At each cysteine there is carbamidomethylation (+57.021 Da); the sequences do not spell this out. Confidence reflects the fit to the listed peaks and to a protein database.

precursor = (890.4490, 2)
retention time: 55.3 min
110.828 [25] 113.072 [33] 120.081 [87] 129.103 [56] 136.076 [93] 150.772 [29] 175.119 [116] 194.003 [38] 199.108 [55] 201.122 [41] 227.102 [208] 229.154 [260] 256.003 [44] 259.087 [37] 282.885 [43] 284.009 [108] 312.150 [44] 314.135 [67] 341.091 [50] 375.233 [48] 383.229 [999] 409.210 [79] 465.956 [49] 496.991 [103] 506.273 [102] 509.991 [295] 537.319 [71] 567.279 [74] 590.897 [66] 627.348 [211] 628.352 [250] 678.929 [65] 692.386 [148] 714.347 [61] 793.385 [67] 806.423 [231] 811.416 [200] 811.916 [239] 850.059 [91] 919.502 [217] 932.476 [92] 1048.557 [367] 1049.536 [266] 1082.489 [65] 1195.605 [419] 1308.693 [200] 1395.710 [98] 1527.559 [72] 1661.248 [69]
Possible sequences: {"GTPESLFELNSVMTVR": 0.99}
Modified residues: none
Elemental formula: C77H126N20O26S
Precursor mass error: -2.2 ppm
Protein: BPI fold-containing family B member 3 (BPIFB3, P59826)
Organism: Homo sapiens
Observed mass: 1778.883 Da
Order taken from the database: G1-T2, P3-E4, S11-V12, T14-V15
Identified fragments:
| m/z | ion |
|---|---|
| 175.12 | y1 |
| 375.23 | y3 |
| 506.27 | y4 |
| 692.39 | y6 |
| 806.42 | y7 |
| 919.50 | y8 |
| 1048.56 | y9 |
| 1195.61 | y10 |
| 1308.69 | y11 |
| 1395.71 | y12 |
| 811.42 | y14++ |
| 567.28 | b6-H2O |
| 714.35 | b7-H2O |
| 314.14 | internal PES |
| 120.08 | immonium F |
| 811.92 | y14++ isotope |

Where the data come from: Derived from Homo sapiens. Proteolytic enzyme: trypsin. MS2 fragmentation method: HCD.